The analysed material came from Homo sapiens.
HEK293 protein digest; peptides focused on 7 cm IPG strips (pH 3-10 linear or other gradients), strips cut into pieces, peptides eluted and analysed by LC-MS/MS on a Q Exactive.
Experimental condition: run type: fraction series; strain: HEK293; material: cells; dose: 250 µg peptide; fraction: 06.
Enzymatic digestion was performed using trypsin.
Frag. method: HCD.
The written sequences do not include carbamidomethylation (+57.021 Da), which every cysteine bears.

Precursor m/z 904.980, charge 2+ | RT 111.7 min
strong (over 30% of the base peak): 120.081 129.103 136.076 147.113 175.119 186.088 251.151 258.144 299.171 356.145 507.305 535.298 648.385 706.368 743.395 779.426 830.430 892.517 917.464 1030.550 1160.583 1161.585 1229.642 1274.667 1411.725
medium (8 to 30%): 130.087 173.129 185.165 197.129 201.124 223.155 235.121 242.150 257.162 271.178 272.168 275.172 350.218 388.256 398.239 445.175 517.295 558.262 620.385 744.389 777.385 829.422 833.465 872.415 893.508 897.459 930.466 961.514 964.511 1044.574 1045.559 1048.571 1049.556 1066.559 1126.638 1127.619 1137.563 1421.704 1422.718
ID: ANIVHLMLSSPEQ(deam)IQK
Chance of being right: 99%
Lower-ranked matches: none
Molecular formula: C79H133N21O25S
Matched intensity: 68%
Source protein: Exportin-2 (CSE1L, P55060)
Residues: 94-109
Residues the ladder does not order: A1-N2, P11-E12
Assignments: {"y1": 147.11, "y2": 275.17, "y3": 388.26, "y4": 517.30, "y6": 743.40, "y7": 830.43, "y8": 917.46, "y9": 1030.55, "y10": 1161.59, "y11": 1274.67, "y12": 1411.73, "y12++": 706.37, "b2": 186.09, "b3": 299.17, "b4": 398.24, "b5": 535.30, "b6": 648.39, "b7": 779.43, "b8": 892.52, "b13": 1421.70, "y1-H2O": 129.10, "y1-NH3": 130.09, "y2-H2O": 257.16, "y2-NH3": 258.14, "b10-H2O": 1048.57, "b10-NH3": 1049.56, "a3": 271.18, "a5": 507.31, "a6": 620.39, "int(LS-CO)": 173.13, "int(LS)": 201.12, "int(HL-CO)": 223.16, "int(IQ)": 242.15, "int(HL)": 251.15, "int(IVH)": 350.22, "int(PEQ(deam))": 356.15, "b13 isotope": 1422.72}